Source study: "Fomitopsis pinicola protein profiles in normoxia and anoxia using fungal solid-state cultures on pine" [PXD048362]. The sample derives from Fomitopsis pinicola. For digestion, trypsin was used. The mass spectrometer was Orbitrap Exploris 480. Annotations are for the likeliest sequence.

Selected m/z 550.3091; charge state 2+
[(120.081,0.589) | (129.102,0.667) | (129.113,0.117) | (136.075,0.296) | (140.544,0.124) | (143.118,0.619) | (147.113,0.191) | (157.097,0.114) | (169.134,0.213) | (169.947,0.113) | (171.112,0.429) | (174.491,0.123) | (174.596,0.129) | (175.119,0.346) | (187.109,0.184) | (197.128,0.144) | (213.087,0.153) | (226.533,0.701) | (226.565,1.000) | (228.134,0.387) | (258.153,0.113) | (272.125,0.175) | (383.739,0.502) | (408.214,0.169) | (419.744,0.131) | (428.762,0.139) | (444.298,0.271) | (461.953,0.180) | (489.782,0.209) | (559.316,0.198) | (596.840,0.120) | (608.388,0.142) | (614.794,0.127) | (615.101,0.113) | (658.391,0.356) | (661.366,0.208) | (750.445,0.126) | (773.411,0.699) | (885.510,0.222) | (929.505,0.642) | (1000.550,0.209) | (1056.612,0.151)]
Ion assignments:
- y1, 175.12
- y4, 444.30
- y5, 559.32
- y6, 658.39
- y7, 773.41
- y9, 929.51
- y10, 1000.55
- b2, 171.11
- b3, 228.13
- a2, 143.12
- internal GVD, 272.13
- imm(R), 129.11
Sequence: VAGVDVDGVLR
Reliability: 0.99
Runners-up: none found
Precursor mass error: +0.3 ppm
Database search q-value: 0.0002
Source protein: Glutamine synthetase (FOMPIDRAFT_1056087, S8DIF7)
Residues: 29-39